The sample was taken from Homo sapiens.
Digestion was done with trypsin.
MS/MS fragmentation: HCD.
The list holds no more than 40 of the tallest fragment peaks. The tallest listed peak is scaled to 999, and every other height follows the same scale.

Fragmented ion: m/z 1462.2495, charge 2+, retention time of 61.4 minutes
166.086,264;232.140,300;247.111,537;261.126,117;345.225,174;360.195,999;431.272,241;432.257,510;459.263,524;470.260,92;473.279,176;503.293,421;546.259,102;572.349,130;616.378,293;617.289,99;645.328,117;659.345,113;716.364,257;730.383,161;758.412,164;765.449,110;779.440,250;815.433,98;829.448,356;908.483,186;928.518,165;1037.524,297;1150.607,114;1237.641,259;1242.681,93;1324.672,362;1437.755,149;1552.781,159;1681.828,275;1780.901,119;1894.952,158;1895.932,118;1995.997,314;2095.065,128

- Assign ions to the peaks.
  232.14 → y2
247.11 → b2
261.13 → internal M[+15.9949]L
345.23 → y3
360.20 → b3
432.26 → y4
459.26 → b4
473.28 → internal M[+15.9949]LVI
503.29 → y5
572.35 → b5
616.38 → y6
758.41 → b7
765.45 → b8-CH4SO
779.44 → y7
829.45 → b8
908.48 → y8
928.52 → b9
1037.52 → y9
1150.61 → y10
1237.64 → y11
1242.68 → b12
1324.67 → y12
1437.76 → y13
1552.78 → y14
1681.83 → y15
1780.90 → y16
1894.95 → y17
1996.00 → y18
2095.07 → y19

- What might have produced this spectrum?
  VM[+15.9949]LVIDAAVTNVEDLSSLEEYLASLGR
Match confidence: confident, 99%

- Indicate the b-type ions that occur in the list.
  b2, b3, b4, b5, b7, b8, b9 and b12.